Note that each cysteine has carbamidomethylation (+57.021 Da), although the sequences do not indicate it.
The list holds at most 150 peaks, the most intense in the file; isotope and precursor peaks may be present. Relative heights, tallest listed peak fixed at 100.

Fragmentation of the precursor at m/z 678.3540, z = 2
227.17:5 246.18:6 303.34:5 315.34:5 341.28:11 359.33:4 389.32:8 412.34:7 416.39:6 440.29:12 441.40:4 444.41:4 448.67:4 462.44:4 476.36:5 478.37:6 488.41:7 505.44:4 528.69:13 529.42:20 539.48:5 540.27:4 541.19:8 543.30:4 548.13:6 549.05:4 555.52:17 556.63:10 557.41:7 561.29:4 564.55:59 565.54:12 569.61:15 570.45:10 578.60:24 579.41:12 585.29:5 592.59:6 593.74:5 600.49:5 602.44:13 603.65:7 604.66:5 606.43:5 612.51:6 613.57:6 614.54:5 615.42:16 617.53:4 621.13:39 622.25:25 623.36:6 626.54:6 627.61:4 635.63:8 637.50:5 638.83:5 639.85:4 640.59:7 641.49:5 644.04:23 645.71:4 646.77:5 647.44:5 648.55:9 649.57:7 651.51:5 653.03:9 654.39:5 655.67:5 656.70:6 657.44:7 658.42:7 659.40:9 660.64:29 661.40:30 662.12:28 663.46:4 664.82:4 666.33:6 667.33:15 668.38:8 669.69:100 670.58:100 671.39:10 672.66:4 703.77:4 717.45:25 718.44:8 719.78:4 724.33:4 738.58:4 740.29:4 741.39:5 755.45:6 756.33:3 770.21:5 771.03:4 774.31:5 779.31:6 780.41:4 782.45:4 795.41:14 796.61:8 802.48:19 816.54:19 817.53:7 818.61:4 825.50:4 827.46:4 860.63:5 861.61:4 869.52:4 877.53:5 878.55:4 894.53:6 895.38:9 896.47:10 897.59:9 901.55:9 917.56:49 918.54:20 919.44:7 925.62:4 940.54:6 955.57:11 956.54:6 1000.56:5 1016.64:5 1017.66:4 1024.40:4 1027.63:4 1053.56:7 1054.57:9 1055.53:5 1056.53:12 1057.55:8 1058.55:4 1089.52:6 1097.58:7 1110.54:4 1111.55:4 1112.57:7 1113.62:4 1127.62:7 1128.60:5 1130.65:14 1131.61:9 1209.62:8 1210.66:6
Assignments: 246.18: y2 +VK; 303.34: y3 +G; 416.39: y4 +L; 529.42: y5 +I; 658.42: y6 +E; 795.41: y7 +H; 955.57: y8 +C; 1056.53: y9 +T; 528.69: y9^2+; 1127.62: y10 +A; 564.55: y10^2+; 621.13: y11^2+ +I; 561.29: b5; 827.46: b7 +HE; 940.54: b8 +I; 1053.56: b9 +L; 1209.62: b11 +GV; 543.30: b5-18; 669.69: p-18^2+; 956.54: y8 iso1; 1057.55: y9 iso1; 1128.60: y10 iso1; 1210.66: b11 iso1
Candidate: DIATCHEILGVK
Match probability: 0.99
Not ruled out: n/a
Share of listed intensity explained: 24%

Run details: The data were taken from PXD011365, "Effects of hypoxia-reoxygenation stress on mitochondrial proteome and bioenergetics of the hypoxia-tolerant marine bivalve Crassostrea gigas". Sample origin: Magallana gigas. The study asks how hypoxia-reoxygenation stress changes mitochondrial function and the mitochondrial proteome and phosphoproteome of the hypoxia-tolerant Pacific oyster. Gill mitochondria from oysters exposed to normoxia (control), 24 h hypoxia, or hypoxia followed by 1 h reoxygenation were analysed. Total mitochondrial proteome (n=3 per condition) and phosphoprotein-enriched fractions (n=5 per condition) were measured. The sample: material: gill mitochondria; extract: phosphoprotein-enriched mitochondrial proteins. Enzyme: trypsin. Fragment tolerance: 0.5 m/z.